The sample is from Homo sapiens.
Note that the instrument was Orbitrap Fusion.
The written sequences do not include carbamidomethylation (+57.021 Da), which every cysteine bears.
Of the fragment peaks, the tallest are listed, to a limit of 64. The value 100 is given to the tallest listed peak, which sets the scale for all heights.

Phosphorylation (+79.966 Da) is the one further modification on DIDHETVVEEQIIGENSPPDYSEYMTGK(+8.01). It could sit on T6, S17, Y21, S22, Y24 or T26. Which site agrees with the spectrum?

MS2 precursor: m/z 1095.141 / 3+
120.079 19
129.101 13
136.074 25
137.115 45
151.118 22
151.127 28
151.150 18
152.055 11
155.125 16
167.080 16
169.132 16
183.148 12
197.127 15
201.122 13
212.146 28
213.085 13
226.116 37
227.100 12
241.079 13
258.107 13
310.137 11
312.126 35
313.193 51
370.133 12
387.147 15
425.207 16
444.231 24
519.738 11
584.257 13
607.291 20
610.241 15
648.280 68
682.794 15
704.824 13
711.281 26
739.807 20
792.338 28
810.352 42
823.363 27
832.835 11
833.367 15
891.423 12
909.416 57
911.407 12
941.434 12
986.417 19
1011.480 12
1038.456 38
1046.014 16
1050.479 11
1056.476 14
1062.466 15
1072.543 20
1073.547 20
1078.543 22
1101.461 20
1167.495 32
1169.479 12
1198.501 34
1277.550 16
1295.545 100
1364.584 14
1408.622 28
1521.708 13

Agreement with y9 at 1101.461 and y10 at 1198.501 is found for S17 but not for Y21. S17 fits y7 at 823.363, y9 at 1101.461 and y10 at 1198.501; the alternative, S22, fails to. The fragment evidence, y5 at 607.291, y7 at 823.363 and y10 at 1198.501, agrees with S17 but not with Y24. With the modification at S17, the peptide reads DIDHETVVEEQIIGENS(+79.97)PPDYSEYMTGK(+8.01).

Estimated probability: 0.99
Assignments: 136.074 -> immonium Y | 137.115 -> y1-H2O | 155.125 -> y1 | 201.122 -> a2 | 212.146 -> y2 | 213.085 -> internal PD | 258.107 -> internal EQ | 310.137 -> internal PPD | 313.193 -> y3 | 387.147 -> internal EEQ | 444.231 -> y4 | 519.738 -> b9^2+ | 584.257 -> b10^2+ | 607.291 -> y5 | 610.241 -> b5 | 648.280 -> b11^2+ | 682.794 -> y12-H3PO4^2+ | 704.824 -> b12^2+ | 711.281 -> b6 | 739.807 -> y13-H3PO4^2+ | 792.338 -> b7-H2O | 810.352 -> b7 | 823.363 -> y7 | 832.835 -> y15-H3PO4^2+ | 891.423 -> b8-H2O | 909.416 -> b8 | 911.407 -> b16^2+ | 986.417 -> y8 | 1038.456 -> b9 | 1062.466 -> prec-H3PO4^3+ | 1101.461 -> y9 | 1167.495 -> b10 | 1198.501 -> y10 | 1277.550 -> b11-H2O | 1295.545 -> b11 | 1364.584 -> y12-H3PO4 | 1408.622 -> b12 | 1521.708 -> b13